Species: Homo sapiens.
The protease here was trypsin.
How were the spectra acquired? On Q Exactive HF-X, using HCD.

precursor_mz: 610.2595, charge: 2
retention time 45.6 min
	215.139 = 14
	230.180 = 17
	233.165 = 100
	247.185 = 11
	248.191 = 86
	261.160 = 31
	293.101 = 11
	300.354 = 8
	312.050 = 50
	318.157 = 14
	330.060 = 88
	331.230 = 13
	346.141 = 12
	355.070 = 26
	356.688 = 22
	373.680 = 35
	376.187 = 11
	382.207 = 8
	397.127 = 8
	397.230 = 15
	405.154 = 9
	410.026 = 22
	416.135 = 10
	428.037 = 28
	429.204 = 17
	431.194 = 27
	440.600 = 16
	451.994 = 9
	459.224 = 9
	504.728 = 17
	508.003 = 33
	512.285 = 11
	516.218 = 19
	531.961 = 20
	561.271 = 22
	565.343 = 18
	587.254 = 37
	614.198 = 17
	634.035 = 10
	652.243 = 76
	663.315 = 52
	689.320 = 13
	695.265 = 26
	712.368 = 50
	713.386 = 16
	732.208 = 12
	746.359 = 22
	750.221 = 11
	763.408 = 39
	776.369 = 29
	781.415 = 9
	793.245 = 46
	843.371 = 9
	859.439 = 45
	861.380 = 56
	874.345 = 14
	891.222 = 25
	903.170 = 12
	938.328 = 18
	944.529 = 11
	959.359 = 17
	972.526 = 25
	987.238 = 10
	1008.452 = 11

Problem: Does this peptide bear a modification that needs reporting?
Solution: The answer is yes: phosphorylation on T4, phosphorylation on T7 and a SILAC label on K9.

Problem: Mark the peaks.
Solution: y2 +PK(+4.03) (248.191); y3 +T(+79.97) (429.204); y5 +PH (663.315); y7 +DT(+79.97) (959.359); b2 +LF (261.160); b3 +D (376.187); y2-H2O (230.180); y3-H3PO4 (331.230); y5-H3PO4 (565.343); y6-H3PO4 (746.359); y6-H3PO4²⁺ (373.680); y7-H3PO4 (861.380); y7-H3PO4²⁺ (431.194); y8-H3PO4 (1008.452); y8-H3PO4²⁺ (504.728); b4-H3PO4 (459.224); b7-H3PO4 (874.345); a2 (233.165); precursor-H3PO4²⁺ (561.271); internal T(+79.97)PH (416.135)

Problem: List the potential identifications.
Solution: LFDT(+79.97)PHT(+79.97)PK(+4.03), very strong, 99%

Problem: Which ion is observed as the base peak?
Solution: Peak at m/z 233.165, assigned a2: the first 2 residues (LF), charge 1+, minus CO.

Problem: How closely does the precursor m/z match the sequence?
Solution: The m/z should be 610.2585 in theory, so the error is +1.6 ppm.

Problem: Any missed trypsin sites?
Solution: It has none.

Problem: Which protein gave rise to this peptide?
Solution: Wee1-like protein kinase (WEE1, P30291), residues 184 to 192.